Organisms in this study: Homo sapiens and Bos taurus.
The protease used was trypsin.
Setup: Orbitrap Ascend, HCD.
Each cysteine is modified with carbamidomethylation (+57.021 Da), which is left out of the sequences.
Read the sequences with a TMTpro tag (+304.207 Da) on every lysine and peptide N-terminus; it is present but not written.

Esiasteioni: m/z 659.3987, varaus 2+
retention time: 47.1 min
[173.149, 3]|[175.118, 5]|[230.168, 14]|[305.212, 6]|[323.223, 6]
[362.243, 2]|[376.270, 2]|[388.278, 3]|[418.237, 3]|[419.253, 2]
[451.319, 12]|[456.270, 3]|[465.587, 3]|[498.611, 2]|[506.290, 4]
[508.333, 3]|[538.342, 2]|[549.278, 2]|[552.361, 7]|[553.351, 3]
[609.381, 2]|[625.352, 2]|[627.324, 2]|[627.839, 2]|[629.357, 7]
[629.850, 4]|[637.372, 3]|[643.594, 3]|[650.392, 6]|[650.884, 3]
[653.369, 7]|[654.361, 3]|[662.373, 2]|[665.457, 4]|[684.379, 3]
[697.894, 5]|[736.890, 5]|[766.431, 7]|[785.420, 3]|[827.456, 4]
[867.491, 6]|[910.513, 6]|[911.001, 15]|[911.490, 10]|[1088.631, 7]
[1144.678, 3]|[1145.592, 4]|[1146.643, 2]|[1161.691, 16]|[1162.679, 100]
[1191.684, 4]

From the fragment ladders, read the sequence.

The precursor m/z of 659.3987 at charge 2+ translates to a neutral mass of 1316.783 Da.

Take water plus a proton (19.018) as the start and read the y series from the C-terminus:
y1 451.319: +432.301 = K(+304.21)
y2 552.361: +101.042 = T
y3 665.457: +113.096 = L/I
Last y ion to whole peptide (MH+): 652.33 = unidentified residues

b ladder (N-terminus first), start = proton (1.007):
b? 419.253: +418.246 = a mass that would fit N, or G + G, after taking off the terminal +304.21
b? 506.290: +87.037 = S
b? 653.369: +147.079 = F
b? 867.491: +214.122 = maybe L/I + T; order not shown
Mass difference, last b ion to MH+ minus H2O: 432.29 = K(+304.21)

Partial sequence: <418.246>SFLTK. L = Leu or Ile.

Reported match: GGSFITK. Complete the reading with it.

418.246: [TMTpro]-GG, 418.250 by calculation
Peptide mass: 1316.795 Da (calculated).

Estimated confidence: 95%
Peaks accounted for: 305.212 (intact tag), 419.253 (b2), 451.319 (y1), 506.290 (b3), 552.361 (y2), 650.392 (p-H2O++), 650.884 (p-NH3++), 653.369 (b4), 665.457 (y3), 766.431 (b5), 867.491 (b6)